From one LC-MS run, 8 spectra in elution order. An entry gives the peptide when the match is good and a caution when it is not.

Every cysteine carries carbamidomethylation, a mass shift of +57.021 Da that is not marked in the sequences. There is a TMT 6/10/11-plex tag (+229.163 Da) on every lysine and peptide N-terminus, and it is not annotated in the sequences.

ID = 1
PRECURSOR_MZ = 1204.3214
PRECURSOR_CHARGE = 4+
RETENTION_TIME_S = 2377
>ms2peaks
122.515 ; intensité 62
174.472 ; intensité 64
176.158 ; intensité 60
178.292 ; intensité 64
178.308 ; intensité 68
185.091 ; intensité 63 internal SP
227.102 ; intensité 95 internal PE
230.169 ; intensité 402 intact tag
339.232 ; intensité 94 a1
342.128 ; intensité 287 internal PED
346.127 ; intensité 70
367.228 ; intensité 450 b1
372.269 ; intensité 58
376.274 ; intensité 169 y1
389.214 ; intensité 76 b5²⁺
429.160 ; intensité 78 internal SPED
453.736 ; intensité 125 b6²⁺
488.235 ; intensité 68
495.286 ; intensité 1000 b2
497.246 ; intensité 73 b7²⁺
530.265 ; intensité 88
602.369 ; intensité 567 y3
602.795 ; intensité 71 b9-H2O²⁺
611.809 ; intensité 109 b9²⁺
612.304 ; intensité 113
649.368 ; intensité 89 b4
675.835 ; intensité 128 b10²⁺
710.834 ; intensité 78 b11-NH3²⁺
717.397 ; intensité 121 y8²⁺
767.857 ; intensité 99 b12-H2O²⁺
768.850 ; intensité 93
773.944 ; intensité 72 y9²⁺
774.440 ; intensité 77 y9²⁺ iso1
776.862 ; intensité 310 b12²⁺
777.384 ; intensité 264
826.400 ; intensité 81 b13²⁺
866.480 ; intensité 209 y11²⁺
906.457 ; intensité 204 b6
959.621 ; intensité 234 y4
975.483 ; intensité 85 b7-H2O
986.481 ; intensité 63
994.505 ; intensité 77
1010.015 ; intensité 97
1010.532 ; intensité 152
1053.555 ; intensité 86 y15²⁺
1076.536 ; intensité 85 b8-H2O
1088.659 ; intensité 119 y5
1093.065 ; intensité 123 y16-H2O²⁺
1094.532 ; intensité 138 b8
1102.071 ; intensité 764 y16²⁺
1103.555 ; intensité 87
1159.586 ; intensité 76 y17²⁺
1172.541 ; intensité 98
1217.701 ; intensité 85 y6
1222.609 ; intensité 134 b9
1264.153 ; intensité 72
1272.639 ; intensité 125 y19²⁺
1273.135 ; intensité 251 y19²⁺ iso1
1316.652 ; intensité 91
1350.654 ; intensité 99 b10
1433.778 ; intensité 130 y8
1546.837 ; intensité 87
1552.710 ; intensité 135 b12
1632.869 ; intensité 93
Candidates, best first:
1. HQPGQESTQQSDVTEDGESPEDPSGTEGQLSEEEKPEK with an M+1 precursor	almost certain, 99%
Elemental formula: C190[13C]12H317N50[15N]3O82 | Matched intensity: 80% | Bonds covered: 23 of 37 | Organism: Mus musculus

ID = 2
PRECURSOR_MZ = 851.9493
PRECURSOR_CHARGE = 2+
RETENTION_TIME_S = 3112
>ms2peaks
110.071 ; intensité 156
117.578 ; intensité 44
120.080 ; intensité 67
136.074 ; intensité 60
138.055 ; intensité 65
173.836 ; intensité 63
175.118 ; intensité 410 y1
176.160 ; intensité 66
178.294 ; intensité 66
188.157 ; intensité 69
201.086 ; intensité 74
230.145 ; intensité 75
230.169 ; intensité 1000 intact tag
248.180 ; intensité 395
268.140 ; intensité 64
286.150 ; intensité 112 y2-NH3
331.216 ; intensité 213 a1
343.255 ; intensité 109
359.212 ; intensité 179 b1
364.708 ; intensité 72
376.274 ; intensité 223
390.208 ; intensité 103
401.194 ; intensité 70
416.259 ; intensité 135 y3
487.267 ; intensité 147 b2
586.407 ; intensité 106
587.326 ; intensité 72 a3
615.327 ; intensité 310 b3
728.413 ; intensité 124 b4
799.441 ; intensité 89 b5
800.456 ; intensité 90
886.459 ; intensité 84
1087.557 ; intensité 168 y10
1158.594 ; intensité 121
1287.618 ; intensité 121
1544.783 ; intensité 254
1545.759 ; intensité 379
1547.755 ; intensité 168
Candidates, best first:
1. EQQLASAEAELQR with an M+1 precursor	highly likely, 90%
Elemental formula: C68[13C]4H121N20[15N]O26 | Matched intensity: 48% | Bonds covered: 7 of 12 | Organism: Mus musculus

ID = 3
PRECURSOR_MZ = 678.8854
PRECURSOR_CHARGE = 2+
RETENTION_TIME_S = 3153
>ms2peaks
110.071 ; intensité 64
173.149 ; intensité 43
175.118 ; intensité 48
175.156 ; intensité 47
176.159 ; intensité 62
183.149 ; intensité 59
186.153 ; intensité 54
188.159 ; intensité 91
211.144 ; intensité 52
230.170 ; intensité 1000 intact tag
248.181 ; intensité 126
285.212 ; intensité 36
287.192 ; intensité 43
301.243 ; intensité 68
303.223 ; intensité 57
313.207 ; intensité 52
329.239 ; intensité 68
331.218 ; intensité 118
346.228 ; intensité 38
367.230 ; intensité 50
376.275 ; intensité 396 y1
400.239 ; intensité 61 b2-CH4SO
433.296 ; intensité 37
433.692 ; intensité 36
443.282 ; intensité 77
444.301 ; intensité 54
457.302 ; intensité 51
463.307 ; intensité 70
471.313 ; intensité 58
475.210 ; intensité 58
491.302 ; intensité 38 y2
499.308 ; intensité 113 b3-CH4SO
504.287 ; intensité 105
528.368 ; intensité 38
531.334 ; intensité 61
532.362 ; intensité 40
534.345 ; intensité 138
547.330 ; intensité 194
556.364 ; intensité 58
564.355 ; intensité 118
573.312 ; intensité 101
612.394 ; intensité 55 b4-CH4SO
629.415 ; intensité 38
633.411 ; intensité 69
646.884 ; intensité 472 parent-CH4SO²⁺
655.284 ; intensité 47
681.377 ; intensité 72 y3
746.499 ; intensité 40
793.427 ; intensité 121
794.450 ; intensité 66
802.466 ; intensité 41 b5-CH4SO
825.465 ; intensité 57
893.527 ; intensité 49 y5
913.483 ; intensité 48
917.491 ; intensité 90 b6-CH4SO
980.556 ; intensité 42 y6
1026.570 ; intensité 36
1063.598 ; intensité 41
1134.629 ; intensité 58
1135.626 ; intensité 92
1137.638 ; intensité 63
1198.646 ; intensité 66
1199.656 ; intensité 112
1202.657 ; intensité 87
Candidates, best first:
1. M[Oxidation]SVIW[Trp->Kynurenin]DK	about even, 40%
2. something unlisted	about even, 60%

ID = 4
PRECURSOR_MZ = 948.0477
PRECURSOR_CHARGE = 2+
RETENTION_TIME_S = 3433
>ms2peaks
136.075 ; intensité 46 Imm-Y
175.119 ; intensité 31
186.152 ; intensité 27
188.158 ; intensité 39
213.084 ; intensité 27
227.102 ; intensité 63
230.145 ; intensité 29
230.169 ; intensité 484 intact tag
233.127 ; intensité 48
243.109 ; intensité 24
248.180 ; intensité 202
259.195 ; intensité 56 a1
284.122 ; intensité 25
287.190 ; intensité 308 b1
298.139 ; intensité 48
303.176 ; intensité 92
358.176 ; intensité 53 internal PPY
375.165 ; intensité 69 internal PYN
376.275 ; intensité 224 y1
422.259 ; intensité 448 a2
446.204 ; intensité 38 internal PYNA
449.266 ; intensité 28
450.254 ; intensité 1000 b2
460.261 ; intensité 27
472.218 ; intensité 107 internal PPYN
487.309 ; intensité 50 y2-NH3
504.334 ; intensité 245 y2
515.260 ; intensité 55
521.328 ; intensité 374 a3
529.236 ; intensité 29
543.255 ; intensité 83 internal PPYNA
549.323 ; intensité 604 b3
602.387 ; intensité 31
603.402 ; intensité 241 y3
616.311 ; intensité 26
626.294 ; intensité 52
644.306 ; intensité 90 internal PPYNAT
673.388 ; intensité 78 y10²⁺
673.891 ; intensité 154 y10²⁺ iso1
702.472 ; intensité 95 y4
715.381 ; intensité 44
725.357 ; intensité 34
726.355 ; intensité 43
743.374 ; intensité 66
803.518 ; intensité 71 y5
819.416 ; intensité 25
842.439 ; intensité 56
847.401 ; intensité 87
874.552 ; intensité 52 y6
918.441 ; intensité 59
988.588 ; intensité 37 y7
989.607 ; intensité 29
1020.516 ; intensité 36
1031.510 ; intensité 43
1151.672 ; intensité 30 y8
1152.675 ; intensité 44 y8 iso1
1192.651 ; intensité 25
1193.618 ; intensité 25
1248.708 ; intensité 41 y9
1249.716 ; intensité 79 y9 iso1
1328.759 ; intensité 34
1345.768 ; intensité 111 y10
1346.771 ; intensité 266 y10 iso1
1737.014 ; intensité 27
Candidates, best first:
1. GYVPPYNATVVQK with an M+1 precursor	almost certain, 99%
Elemental formula: C83[13C]8H142N18[15N]2O23 | Matched intensity: 78% | Bonds covered: 12 of 12 | Organism: Mus musculus

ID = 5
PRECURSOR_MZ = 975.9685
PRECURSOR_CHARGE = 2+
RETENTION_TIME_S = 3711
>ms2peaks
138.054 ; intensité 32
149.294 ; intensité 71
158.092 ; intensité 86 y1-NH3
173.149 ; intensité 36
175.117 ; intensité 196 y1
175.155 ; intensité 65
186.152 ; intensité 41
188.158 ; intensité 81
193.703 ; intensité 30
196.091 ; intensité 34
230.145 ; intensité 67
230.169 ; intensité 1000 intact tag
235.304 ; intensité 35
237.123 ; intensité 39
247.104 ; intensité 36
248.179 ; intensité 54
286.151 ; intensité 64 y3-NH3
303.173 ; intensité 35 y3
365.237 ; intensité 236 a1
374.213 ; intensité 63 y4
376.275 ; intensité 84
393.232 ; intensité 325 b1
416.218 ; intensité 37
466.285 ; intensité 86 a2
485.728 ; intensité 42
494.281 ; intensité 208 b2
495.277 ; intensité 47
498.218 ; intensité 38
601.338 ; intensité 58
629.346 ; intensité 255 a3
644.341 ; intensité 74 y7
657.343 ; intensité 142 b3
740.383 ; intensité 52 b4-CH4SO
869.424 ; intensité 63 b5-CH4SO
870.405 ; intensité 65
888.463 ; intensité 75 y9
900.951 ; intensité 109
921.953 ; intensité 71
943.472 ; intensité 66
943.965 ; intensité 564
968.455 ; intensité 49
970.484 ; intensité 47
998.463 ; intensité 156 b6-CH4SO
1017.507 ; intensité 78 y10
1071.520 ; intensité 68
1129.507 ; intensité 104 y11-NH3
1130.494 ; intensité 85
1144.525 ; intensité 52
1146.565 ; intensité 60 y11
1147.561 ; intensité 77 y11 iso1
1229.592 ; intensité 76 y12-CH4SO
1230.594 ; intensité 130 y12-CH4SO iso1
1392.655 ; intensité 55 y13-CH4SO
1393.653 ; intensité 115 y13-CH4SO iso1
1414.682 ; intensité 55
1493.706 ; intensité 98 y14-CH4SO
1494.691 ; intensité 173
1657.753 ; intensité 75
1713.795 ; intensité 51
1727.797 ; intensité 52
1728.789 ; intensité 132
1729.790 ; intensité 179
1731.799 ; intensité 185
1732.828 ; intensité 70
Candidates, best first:
1. YTYM[Oxidation]EEMLGNVAGAR with an M+1 precursor	almost certain, 99%
Elemental formula: C81[13C]4H133N20[15N]O27S2 | Matched intensity: 56% | Bonds covered: 10 of 14

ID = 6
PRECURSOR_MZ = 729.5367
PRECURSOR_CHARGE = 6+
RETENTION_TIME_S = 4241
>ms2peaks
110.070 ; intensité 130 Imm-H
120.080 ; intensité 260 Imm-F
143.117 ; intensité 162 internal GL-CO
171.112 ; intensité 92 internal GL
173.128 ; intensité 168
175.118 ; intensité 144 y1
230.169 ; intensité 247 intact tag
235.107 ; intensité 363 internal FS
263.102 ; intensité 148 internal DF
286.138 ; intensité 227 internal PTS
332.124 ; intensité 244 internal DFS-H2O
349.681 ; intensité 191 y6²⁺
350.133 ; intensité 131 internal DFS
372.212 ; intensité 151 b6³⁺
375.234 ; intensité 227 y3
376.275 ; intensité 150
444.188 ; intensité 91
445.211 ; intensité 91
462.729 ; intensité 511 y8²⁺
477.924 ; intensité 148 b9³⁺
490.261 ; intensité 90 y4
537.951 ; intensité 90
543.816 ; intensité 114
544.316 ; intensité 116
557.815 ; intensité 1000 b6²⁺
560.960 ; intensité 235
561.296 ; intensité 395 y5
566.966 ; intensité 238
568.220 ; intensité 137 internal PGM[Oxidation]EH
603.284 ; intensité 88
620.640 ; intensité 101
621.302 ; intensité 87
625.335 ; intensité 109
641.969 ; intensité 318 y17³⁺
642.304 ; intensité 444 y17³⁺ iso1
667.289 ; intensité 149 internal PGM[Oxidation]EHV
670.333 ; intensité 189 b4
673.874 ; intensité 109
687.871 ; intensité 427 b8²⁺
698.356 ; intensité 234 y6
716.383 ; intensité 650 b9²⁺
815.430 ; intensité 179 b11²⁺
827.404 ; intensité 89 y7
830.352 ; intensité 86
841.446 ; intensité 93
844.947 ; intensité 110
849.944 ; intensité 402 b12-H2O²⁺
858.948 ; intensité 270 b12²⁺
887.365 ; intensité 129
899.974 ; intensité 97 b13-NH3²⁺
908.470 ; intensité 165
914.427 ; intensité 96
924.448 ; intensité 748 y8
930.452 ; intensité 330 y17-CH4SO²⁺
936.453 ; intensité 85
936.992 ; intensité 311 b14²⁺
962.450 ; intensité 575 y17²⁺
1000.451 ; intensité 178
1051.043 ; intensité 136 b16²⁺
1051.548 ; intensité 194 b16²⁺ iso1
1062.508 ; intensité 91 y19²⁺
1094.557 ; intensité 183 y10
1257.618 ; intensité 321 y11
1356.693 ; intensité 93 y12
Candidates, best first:
1. THSDSKPYGPTSVGLDFSLPGM[Oxidation]EHVYGIPEHADSLR with an M+1 precursor	about even, 55%
2. THSDSKPYGPTSVGLDFSLP[Oxidation]GMEHVYGIPEHADSLR with an M+1 precursor	about even, 40%
Same sequence; the site is what is uncertain.
Organism: Mus musculus

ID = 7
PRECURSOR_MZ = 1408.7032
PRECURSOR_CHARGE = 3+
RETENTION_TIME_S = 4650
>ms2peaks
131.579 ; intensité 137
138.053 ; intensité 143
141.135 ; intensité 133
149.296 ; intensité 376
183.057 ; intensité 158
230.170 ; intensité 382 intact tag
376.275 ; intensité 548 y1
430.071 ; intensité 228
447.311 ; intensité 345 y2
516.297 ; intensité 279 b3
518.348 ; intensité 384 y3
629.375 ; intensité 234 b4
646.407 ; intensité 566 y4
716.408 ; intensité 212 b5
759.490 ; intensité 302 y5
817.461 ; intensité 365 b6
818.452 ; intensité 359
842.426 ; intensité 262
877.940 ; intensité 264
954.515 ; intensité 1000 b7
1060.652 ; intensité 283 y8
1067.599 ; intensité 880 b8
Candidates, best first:
1. ASQLSTHLPTCAEGAPIGSGSSDSSM[Oxidation]LDSATSLIQAAK with an M+3 precursor	more likely than not, 80%
2. something unlisted	less likely, 20%

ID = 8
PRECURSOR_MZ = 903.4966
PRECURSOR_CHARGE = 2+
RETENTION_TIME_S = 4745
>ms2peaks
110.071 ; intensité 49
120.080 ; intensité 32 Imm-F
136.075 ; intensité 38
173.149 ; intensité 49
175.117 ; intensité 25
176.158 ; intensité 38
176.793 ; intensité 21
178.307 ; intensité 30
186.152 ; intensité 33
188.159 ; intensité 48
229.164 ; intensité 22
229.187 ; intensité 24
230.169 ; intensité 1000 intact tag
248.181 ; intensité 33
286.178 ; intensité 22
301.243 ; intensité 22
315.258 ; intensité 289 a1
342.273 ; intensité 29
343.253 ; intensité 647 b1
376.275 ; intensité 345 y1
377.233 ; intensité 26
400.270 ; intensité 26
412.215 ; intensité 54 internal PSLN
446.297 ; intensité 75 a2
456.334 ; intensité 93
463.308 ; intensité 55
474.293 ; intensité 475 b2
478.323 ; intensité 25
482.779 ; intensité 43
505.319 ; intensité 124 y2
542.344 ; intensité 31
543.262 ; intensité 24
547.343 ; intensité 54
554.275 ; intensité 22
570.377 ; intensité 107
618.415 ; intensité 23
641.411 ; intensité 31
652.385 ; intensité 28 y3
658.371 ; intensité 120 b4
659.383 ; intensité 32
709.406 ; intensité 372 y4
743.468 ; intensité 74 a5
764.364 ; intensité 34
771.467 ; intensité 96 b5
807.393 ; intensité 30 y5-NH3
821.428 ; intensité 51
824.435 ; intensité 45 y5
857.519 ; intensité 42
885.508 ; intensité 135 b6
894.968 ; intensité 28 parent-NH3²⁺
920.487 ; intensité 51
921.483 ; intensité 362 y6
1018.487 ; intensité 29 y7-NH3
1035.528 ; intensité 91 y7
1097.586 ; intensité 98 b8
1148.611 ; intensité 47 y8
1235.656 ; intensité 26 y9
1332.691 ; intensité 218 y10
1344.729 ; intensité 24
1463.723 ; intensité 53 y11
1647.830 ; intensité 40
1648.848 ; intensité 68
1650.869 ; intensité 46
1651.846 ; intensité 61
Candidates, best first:
1. IMPSLNPDGFEK	almost certain, 99%
Elemental formula: C76[13C]8H134N16[15N]2O23S | Matched intensity: 77% | Bonds covered: 11 of 11

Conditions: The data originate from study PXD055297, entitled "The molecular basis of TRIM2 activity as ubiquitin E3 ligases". Species in the dataset: Homo sapiens and Mus musculus. The study identifies ubiquitination substrates of the E3 ligase TRIM2 with ubiquitin-specific proximity labelling and TMT proteomics in transfected HEK293-T cells, maps TMEM106B ubiquitination sites and interactors, and profiles the full proteome of wild type versus TRIM2/TRIM3 double knockout mouse stem cell-derived neurons. Experimental condition: method: TMT isobaric labelling, high pH reversed-phase fractionation, nanoLC-MS/MS DDA; fraction: fraction 3. Peptides were generated by digestion with trypsin. Fragmentation technique: HCD.